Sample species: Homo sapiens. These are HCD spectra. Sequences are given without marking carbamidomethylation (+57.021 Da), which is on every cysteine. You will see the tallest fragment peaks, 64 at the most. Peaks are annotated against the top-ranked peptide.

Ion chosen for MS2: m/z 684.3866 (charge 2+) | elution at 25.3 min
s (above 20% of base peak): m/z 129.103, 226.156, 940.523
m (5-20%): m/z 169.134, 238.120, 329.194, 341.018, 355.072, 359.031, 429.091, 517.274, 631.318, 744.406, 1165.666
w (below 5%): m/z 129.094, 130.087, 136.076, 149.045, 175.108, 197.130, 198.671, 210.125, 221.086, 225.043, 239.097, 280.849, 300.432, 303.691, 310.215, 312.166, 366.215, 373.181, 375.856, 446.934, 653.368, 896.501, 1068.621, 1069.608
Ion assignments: y3 at 329.194; y5 at 517.274; y6 at 631.318; y7 at 744.406; y9 at 940.523; y10 at 1068.621; y11 at 1165.666; y3-NH3 at 312.166; a2 at 175.108; internal PV-CO at 169.134; internal PV at 197.130; internal PK at 226.156; internal PVI at 310.215
Suggested sequence: TTPKPVINSTPGR
Conf.: confident
PTMs: none | Mass error: +1.3 ppm | Explained intensity: 65% | From protein: Cell division cycle 5-like protein (CDC5L, Q99459) | Location: 429-441 | Species: Homo sapiens | Residues whose order the peaks leave open: P5-V6, S9-T10, P11-R13